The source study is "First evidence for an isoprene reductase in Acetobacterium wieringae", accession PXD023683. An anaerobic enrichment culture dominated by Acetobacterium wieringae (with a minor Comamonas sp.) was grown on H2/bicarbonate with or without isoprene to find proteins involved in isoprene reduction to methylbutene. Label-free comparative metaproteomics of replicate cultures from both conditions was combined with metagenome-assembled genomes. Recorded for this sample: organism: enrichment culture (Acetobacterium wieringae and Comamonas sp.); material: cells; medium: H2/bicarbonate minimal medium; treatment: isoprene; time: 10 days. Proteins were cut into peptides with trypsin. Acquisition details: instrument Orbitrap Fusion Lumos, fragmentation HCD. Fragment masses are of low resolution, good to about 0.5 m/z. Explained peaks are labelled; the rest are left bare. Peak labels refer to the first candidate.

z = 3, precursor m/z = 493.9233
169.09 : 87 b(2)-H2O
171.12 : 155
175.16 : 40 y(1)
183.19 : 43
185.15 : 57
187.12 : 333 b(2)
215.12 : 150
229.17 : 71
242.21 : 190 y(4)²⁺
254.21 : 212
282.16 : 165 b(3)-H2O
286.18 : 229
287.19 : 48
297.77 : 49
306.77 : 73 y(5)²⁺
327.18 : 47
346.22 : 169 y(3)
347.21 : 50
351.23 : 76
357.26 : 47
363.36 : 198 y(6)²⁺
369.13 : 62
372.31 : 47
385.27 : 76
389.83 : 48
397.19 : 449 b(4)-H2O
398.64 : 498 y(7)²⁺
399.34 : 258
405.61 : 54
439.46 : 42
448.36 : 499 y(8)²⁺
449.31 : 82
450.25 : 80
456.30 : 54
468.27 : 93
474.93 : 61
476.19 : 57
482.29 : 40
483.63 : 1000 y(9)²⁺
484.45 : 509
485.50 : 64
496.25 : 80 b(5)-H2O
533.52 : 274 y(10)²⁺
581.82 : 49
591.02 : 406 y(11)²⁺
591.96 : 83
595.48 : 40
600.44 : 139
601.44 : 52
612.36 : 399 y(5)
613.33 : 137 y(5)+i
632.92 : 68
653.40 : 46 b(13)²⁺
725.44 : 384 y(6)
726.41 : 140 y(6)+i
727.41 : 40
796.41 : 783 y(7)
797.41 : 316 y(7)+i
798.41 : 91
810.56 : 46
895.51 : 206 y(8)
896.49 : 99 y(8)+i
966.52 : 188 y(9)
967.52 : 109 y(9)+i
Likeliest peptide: EGIDVAVALEHGNR 99%
Theoretical neutral mass: 1478.7478 Da | Measured neutral mass: 1478.748 Da | Stretches of unproven order: E1-G2, G12-N13